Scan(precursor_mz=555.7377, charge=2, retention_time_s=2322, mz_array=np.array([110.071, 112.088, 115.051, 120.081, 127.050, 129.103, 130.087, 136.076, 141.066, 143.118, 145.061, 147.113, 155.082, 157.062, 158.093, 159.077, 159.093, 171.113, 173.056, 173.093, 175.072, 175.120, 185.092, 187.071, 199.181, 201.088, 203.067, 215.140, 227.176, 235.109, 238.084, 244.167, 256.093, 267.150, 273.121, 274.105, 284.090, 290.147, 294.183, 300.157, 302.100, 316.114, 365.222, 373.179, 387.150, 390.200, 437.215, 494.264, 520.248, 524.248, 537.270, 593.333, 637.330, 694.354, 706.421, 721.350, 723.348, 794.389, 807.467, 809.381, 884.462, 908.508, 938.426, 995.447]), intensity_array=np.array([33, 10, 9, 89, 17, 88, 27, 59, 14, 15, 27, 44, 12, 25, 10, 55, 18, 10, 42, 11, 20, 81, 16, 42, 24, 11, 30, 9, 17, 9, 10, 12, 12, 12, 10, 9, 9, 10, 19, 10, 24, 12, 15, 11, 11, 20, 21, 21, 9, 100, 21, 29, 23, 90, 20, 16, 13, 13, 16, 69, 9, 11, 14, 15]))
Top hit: N(deam)GEDGLSFDR
Conf.: 0.98
Modifications: deamidation on N1 | Calculated monoisotopic mass: 1109.4625 Da | Mass error: -1.5 ppm | Matched intensity: 49% | Bond coverage: 9 of 9 | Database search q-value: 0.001 | Protein: Glycosyltransferase (CFC21_067009, A0A9R1KN70) | Protein positions: 366-375 | Measured neutral mass: 1109.461 Da | Residues whose order the peaks leave open: none
Peak annotations: 112.088 [immonium R-NH3], 120.081 [immonium F], 143.118 [internal GL-CO], 145.061 [a2], 158.093 [y1-NH3], 159.077 [internal GE-CO], 171.113 [internal GL], 173.056 [b2], 175.120 [y1], 187.071 [internal GE], 235.109 [internal SF], 273.121 [y2-NH3], 274.105 [a3], 284.090 [b3-H2O], 290.147 [y2], 302.100 [b3], 437.215 [y3], 524.248 [y4], 637.330 [y5], 694.354 [y6], 809.381 [y7], 938.426 [y8], 995.447 [y9]

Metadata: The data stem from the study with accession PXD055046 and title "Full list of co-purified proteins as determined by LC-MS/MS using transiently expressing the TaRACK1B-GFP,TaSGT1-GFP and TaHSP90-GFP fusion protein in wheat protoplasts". This one is from Triticum aestivum. Recorded for this sample: material: protoplasts; genotype: transient expression of TaSGT1-GFP; treatment: bait TaSGT1-GFP; time: 16 h after transfection; extract: immunoprecipitation eluate. Proteolysis: trypsin. Which fragmentation method? HCD.